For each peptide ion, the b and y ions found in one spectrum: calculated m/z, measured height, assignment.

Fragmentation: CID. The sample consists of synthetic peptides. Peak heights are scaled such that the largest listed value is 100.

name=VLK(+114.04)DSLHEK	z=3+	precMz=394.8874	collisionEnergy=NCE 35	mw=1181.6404
idx,m/z,intensité,attribution
1,147.113,3,y1
2,207.111,2,y3++
3,213.160,8,b2
4,276.155,3,y2
5,285.666,1,b4++
6,307.169,16,y5++
7,329.182,5,b5++
8,364.682,10,y6++
9,385.724,5,b6++
10,413.214,7,y3
11,454.253,2,b7++
12,455.298,3,b3
13,485.751,100,y7++
14,518.775,6,b8++
15,526.298,10,y4
16,542.293,45,y8++
17,570.325,5,b4
18,613.330,2,y5
19,728.357,1,y6

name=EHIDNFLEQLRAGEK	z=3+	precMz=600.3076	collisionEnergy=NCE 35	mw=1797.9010
idx,m/z,intensité,attribution
1,267.109,4,b2
2,380.193,4,b3
3,401.233,4,y7++
4,465.754,6,y8++
5,522.296,6,y9++
6,560.315,4,y5
7,595.830,6,y10++
8,652.852,17,y11++
9,673.399,4,y6
10,710.365,48,y12++
11,766.907,100,y13++
12,826.905,7,b14++

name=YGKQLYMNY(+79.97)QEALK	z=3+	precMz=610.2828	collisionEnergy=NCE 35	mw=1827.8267
idx,m/z,intensité,attribution
1,260.197,4,y2
2,294.671,2,y5++
3,331.234,8,y3
4,349.187,3,b3
5,377.200,6,b6++
6,416.186,2,y6++
7,442.720,9,b7++
8,460.277,10,y4
9,473.208,31,y7++
10,477.246,10,b4
11,499.742,7,b8++
12,538.728,100,y8++
13,588.335,30,y5
14,590.330,28,b5
15,620.259,14,y9++
16,621.257,7,b9++
17,676.801,12,y10++
18,685.286,5,b10++
19,740.831,3,y11++
20,749.807,6,b11++
21,753.393,44,b6
22,785.326,9,b12++
23,804.878,22,y12++
24,831.365,27,y6
25,833.389,49,y13++
26,841.868,6,b13++
27,884.433,18,b7
28,945.408,41,y7
29,998.476,2,b8
30,1076.448,10,y8

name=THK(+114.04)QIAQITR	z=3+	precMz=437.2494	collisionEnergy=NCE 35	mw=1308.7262
idx,m/z,intensité,attribution
1,175.119,5,y1
2,195.129,5,y3++
3,239.114,14,b2
4,241.130,2,b3++
5,259.158,7,y4++
6,276.167,21,y2
7,294.677,5,y5++
8,305.159,5,b4++
9,351.219,4,y6++
10,361.701,28,b5++
11,389.251,57,y3
12,397.219,64,b6++
13,415.248,16,y7++
14,461.249,18,b7++
15,481.252,8,b3
16,517.309,100,y4
17,536.317,22,y8++
18,568.315,6,b9++
19,588.346,43,y5
20,604.847,9,y9++
21,609.310,11,b4
22,701.430,5,y6
23,722.394,8,b5
24,793.432,3,b6

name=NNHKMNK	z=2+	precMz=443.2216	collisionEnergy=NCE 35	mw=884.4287
idx,m/z,intensité,attribution
1,147.113,25,y1
2,229.093,25,b2
3,261.156,25,y2
4,313.147,17,b5++
5,329.179,25,y5++
6,366.152,17,b3
7,386.200,100,y6++
8,392.196,58,y3
9,494.247,17,b4
10,520.291,25,y4
11,625.287,25,b5
12,657.350,42,y5
13,739.330,25,b6
14,771.393,8,y6

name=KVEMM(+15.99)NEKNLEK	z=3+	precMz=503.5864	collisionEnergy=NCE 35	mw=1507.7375
idx,m/z,intensité,attribution
1,147.113,16,y1
2,195.123,6,y3++
3,228.171,23,b2
4,244.631,7,b4++
5,252.145,2,y4++
6,276.155,42,y2
7,316.192,6,y5++
8,318.148,9,b5++
9,357.213,52,b3
10,375.170,7,b6++
11,380.714,4,y6++
12,389.239,48,y3
13,437.735,11,y7++
14,439.691,18,b7++
15,488.254,81,b4
16,503.282,6,y4
17,511.253,10,y8++
18,560.760,23,b9++
19,576.773,75,y9++
20,617.302,41,b10++
21,631.377,22,y5
22,635.289,33,b5
23,641.294,52,y10++
24,681.823,79,b11++
25,690.828,100,y11++
26,749.332,2,b6
27,760.420,3,y6
28,874.463,26,y7
29,878.375,5,b7
30,1006.470,12,b8
31,1021.498,4,y8
32,1120.513,2,b9

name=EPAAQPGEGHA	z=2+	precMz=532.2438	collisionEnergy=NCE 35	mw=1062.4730
idx,m/z,intensité,attribution
1,284.135,5,y3
2,348.159,1,y7++
3,369.177,1,b4
4,470.199,2,y5
5,497.235,2,b5
6,567.252,100,y6
7,695.311,11,y7
8,766.348,2,y8
9,837.374,2,b9